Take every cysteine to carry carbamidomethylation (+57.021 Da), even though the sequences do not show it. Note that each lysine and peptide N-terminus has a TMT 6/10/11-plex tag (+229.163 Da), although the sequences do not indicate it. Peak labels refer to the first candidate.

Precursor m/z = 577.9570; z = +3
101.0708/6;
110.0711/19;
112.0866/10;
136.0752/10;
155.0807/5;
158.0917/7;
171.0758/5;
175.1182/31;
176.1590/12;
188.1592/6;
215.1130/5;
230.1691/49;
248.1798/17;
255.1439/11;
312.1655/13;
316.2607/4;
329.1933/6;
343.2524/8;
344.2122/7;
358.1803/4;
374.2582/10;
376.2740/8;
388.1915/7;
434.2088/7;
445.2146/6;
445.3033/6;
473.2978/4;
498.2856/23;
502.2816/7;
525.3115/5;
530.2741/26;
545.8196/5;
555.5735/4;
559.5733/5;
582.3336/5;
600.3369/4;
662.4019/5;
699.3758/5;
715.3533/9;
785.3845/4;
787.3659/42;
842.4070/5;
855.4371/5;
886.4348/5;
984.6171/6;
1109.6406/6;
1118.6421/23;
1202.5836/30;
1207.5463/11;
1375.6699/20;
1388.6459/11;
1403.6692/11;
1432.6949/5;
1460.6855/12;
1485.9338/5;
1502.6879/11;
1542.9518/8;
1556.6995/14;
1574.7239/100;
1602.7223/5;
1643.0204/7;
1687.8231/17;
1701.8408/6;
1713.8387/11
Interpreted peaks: no assignments
Sequences that fit: unidentified

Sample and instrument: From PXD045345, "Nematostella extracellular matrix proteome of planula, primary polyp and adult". Taxon: Nematostella vectensis. Recorded for this sample: material: decellularized mesoglea (extracellular matrix). enzyme=trypsin. Note that the instrument was Q Exactive.